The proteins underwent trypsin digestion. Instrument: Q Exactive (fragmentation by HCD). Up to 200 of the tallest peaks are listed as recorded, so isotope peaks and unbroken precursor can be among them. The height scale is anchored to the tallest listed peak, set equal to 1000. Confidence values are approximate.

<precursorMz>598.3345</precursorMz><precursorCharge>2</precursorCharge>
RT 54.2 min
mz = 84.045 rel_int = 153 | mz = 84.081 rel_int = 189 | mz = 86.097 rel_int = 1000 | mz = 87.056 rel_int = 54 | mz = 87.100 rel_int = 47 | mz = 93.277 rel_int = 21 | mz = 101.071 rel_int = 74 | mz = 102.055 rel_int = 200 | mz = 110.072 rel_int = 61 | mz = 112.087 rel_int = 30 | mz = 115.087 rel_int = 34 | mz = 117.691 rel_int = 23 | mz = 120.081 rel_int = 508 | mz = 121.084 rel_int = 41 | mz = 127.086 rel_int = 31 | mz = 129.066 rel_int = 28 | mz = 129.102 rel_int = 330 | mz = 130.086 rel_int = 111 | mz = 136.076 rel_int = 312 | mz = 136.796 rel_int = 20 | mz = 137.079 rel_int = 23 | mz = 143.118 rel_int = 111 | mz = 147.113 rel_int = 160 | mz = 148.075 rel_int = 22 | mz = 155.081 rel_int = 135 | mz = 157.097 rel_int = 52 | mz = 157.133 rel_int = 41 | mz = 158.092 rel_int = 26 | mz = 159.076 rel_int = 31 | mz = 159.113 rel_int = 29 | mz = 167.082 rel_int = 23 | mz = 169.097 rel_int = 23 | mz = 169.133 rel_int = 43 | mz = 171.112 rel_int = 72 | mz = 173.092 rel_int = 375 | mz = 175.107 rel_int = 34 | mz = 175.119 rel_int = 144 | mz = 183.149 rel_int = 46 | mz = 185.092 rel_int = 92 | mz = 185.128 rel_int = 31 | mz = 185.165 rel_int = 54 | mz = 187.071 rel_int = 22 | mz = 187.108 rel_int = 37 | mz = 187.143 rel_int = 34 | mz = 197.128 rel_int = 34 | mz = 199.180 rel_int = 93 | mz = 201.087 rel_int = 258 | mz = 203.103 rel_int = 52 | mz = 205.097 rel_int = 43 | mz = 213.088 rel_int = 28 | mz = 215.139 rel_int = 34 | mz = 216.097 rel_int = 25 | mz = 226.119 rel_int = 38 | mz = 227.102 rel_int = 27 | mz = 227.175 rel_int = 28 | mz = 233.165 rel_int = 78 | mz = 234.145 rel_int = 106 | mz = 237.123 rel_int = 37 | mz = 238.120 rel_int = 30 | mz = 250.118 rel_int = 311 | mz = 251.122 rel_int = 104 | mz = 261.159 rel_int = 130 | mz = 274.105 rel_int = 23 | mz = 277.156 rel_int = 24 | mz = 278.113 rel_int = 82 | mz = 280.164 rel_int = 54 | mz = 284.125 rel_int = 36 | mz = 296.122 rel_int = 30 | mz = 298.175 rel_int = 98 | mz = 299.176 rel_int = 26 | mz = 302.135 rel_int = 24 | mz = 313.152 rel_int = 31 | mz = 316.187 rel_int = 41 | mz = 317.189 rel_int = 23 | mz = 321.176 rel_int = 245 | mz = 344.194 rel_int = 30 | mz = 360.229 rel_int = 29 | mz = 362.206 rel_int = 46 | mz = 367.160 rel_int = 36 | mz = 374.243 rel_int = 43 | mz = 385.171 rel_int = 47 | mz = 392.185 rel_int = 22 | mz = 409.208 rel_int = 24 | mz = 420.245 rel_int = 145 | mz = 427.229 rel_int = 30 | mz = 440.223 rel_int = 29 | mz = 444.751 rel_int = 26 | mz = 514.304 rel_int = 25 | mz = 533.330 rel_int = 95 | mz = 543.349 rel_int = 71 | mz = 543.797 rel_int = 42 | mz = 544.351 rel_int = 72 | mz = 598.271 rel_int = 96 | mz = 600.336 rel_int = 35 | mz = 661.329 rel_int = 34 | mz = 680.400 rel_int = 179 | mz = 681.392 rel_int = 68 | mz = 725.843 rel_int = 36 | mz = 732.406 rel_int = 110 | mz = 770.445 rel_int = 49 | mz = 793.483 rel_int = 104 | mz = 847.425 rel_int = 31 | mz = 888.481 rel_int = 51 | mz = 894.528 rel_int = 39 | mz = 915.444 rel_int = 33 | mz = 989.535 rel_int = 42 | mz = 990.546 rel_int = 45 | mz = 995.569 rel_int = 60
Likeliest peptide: AETTLFIVSSK
Probability: 0.99
Could also be: none
Modified residues: none
Formula: C54H90N12O18
Calculated monoisotopic mass: 1194.6496 Da
Mass error: +4.0 ppm
Explained intensity: 60%
Bond coverage: 9 of 10
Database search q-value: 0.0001
Peak assignments: 84.05 -> Imm-E-H2O | 84.08 -> Imm-K-NH3 | 86.10 -> Imm-L/I | 87.10 -> Imm-L/I isotope | 102.06 -> Imm-E | 120.08 -> Imm-F | 121.08 -> Imm-F isotope | 129.10 -> y1-H2O | 130.09 -> y1-NH3 | 147.11 -> y1 | 159.11 -> int. VS-CO | 169.10 -> int. VS-H2O | 173.09 -> a2 | 175.11 -> int. TT-CO | 185.09 -> int. TT-H2O | 187.11 -> int. VS | 187.14 -> int. TL-CO | 197.13 -> int. TL-H2O | 201.09 -> b2 | 203.10 -> int. TT | 215.14 -> int. TL | 233.17 -> int. LF-CO | 234.15 -> y2 | 261.16 -> int. LF | 284.13 -> b3-H2O | 298.18 -> int. TTL-H2O | 299.18 -> int. TTL-H2O isotope | 302.14 -> b3 | 316.19 -> int. TTL | 321.18 -> y3 | 344.19 -> int. TLF-H2O | 360.23 -> int. FIV | 362.21 -> int. TLF | 374.24 -> int. LFI | 385.17 -> b4-H2O | 420.25 -> y4 | 533.33 -> y5 | 680.40 -> y6 | 793.48 -> y7 | 894.53 -> y8 | 995.57 -> y9